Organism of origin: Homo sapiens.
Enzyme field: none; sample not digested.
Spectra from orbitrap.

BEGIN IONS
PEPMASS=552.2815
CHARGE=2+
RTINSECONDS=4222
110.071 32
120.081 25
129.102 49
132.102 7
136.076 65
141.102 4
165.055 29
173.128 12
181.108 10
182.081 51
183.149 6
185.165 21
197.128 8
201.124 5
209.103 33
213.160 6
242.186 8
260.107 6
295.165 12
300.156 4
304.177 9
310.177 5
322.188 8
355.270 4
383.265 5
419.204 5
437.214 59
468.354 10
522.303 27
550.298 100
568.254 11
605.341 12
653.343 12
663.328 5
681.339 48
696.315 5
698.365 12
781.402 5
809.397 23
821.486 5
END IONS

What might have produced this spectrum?
1) HALDLMQLY, 99%

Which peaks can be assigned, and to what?
550.298 is b5, 136.076 is Imm-Y, 437.214 is b4, 182.081 is y1, 681.339 is b6, 209.103 is b2, 110.071 is Imm-H, 522.303 is a5, 809.397 is b7, 295.165 is y2, 653.343 is a6, 181.108 is a2, 304.177 is b3-18, 322.188 is b3, 260.107 is internal-MQ, 781.402 is a7, 419.204 is b4-18, 663.328 is b6-18, 300.156 is internal-ALD